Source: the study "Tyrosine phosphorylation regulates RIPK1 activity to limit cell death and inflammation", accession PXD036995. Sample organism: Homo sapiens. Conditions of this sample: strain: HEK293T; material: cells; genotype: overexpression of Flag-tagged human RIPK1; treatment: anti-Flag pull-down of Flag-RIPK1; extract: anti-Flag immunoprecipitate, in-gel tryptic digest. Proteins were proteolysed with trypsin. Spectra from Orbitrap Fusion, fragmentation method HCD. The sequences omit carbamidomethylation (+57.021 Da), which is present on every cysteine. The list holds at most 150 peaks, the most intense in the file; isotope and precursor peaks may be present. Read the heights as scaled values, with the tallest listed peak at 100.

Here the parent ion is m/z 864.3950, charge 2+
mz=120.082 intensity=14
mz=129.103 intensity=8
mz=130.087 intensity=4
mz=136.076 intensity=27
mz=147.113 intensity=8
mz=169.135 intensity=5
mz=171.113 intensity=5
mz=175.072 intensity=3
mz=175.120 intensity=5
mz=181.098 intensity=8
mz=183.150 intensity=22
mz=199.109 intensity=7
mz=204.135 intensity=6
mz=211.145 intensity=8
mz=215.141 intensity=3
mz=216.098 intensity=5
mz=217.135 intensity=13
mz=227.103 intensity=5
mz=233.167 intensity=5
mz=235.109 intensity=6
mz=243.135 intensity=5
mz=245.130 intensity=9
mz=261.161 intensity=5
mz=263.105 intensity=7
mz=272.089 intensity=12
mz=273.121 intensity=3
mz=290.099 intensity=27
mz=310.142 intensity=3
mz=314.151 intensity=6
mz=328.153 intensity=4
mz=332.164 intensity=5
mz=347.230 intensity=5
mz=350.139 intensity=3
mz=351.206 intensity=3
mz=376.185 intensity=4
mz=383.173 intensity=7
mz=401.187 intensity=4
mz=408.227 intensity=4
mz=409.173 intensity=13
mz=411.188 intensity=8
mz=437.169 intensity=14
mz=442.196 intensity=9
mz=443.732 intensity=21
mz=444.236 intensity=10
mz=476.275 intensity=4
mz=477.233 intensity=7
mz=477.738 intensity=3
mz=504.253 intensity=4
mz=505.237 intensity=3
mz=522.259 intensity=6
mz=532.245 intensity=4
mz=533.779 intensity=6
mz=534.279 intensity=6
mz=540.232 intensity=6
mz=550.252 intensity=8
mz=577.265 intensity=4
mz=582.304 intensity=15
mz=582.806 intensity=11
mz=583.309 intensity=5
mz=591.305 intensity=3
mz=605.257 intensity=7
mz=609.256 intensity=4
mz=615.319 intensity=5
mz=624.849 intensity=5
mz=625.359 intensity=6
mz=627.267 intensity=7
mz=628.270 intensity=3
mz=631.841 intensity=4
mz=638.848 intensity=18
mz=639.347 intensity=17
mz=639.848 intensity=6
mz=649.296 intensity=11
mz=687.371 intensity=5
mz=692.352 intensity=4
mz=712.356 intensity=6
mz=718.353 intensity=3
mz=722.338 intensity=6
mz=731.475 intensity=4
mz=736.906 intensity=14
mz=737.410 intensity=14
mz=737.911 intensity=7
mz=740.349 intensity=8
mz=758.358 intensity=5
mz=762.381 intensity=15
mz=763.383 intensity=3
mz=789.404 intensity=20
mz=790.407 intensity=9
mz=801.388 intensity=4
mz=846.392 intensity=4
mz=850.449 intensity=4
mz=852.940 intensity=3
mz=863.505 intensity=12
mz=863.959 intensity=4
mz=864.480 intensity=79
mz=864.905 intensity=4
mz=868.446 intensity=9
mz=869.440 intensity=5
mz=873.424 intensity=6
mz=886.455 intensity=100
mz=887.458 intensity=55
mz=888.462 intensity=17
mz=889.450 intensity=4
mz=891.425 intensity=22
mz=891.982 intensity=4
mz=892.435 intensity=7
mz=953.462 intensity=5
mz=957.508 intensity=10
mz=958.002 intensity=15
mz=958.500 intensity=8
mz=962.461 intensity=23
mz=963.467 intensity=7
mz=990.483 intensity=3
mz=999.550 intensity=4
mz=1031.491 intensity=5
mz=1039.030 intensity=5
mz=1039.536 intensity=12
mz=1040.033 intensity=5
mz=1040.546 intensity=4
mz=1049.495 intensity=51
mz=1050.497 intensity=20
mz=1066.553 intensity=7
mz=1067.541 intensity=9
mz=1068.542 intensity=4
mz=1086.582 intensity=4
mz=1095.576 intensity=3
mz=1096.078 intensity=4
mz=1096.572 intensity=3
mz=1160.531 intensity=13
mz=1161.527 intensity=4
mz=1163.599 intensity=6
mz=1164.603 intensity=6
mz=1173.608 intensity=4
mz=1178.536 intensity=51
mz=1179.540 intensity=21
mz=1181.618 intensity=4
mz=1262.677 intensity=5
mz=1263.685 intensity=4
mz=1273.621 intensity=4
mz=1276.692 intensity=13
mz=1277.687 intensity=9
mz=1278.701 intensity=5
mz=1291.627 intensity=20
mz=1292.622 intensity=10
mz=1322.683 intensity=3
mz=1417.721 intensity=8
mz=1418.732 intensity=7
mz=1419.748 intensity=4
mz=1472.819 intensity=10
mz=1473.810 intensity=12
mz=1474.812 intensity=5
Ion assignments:
1178.536 → y12
1049.495 → y11
290.099 → b3
962.461 → y10
891.425 → y9
1179.540 → y12+i
1050.497 → y11+i
1291.627 → y13
762.381 → y8
120.082 → imm F
437.169 → b4
1160.531 → y12-H2O
409.173 → a4
272.089 → b3-H2O
649.296 → y7
1292.622 → y13+i
147.113 → y1
411.188 → internal-AELD[-18.0106]
129.103 → y1-H2O
550.252 → b5
477.233 → internal-FLES
892.435 → y9+i
963.467 → y10+i
522.259 → a5
204.135 → y2
1031.491 → y11-H2O
1161.527 → y12-H2O+i
408.227 → y4
532.245 → b5-H2O
1273.621 → y13-H2O
376.185 → internal-DFL
130.087 → y1-NH3
351.206 → y3
350.139 → internal-SDF
763.383 → y8+i
175.072 → b2
Top candidate: SSDFLESAELD[-18.0106]SGGFGK [50%]; alternatively SSDFLESAELDS[-18.0106]GGFGK [35%]
Protein: Receptor-interacting serine/threonine-protein kinase 1 (RIPK1, Q13546) | Protein positions: 14-30 | Protein's organism: Homo sapiens